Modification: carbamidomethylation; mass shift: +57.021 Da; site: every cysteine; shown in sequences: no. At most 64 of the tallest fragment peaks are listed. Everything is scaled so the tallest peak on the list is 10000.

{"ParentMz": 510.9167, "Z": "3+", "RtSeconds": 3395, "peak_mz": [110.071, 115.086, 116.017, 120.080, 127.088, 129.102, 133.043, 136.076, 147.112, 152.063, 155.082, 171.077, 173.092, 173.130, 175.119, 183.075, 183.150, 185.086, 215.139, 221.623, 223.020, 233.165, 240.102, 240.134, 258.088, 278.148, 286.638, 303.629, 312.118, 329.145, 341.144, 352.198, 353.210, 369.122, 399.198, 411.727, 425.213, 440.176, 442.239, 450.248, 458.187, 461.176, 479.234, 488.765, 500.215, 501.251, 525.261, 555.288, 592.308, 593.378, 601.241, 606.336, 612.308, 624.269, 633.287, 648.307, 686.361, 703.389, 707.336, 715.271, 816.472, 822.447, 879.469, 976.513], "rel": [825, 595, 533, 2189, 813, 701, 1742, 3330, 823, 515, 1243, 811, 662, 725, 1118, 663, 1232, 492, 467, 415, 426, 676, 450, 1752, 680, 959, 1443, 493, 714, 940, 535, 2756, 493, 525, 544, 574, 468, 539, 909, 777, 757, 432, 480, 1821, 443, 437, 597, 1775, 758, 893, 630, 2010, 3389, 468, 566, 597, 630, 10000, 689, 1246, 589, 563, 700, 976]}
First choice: EAEQPCLPGVQFR
ID confidence: very high, 99%
Modifications: only the fixed ones | Formula: C66H103N19O21S | Calculated mass: 1529.7297 Da | Precursor mass error: -0.9 ppm | Explained intensity: 45% | Bonds covered: 7 of 12 | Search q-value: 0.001 | Source protein: Integrin subunit alpha L (Itgal, F1LP44) | Location: 1004-1016
Labelled peaks:
y1	175.119
y3	450.248
y5	606.336
y6	703.389
y6²⁺	352.198
y7	816.472
y8	976.513
b4	458.187
b6	715.271
y6-NH3	686.361
b2-H2O	183.075
b3-H2O	312.118
b4-H2O	440.176
a2	173.092
int PG-CO	127.088
int PG	155.082
int AEQ	329.145
immonium F	120.080
immonium C(cam)	133.043

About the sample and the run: Source organism: Rattus norvegicus. Proteolysis: trypsin. Acquired on Orbitrap Fusion with HCD.